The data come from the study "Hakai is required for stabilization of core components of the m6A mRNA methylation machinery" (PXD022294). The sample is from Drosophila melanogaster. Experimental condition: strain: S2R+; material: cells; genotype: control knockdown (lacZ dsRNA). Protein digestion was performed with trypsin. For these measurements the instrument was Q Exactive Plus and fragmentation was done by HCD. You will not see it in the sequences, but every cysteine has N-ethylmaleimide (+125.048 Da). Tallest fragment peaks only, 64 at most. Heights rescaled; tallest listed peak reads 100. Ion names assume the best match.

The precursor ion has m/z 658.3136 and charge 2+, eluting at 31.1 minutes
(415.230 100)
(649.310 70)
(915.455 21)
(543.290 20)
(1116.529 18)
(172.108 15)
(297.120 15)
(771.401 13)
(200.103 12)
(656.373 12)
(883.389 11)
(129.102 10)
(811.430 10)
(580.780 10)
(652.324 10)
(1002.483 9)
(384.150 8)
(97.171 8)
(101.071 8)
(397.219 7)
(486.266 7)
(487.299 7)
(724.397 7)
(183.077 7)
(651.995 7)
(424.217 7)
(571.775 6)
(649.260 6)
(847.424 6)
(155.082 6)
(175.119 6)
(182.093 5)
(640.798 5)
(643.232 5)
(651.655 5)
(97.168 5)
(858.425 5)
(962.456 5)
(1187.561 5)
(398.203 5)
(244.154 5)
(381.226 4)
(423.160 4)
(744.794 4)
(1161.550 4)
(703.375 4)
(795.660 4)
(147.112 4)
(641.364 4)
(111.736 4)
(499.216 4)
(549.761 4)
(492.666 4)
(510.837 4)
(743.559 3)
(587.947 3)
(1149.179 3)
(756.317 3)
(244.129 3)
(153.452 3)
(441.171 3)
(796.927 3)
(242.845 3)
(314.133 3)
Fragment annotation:
mz,ion
147.11,y(1)+
415.23,y(4)+
486.27,y(5)+
543.29,y(6)+
656.37,y(7)+
771.40,y(8)+
858.43,y(9)+
915.46,y(10)+
1002.48,y(11)+
1116.53,y(12)+
1187.56,y(13)+
200.10,b(2)+
129.10,y(1)-H2O+
244.13,y(2)-NH3+
397.22,y(4)-H2O+
398.20,y(4)-NH3+
549.76,y(12)-H2O++
182.09,b(2)-H2O+
183.08,b(2)-NH3+
297.12,b(3)-NH3+
384.15,b(4)-NH3+
441.17,b(5)-NH3+
643.23,b(7)-NH3+
756.32,b(8)-NH3+
883.39,b(10)-H2O+
101.07,a(1)+
172.11,a(2)+
649.31,precursor-H2O++
155.08,int(PG)
Suggested sequence: QANSGSDLGAPGNK (99%)
Precursor mass error: -2.9 ppm
Matched intensity: 70%
Cleavages seen: 11 of 13
Protein: Secretory 16, isoform J (Sec16, X2JEY9)
Location: 2014-2027
Organism: Drosophila melanogaster
Measured neutral mass: 1314.613 Da
Order not shown by the fragments: P11-N13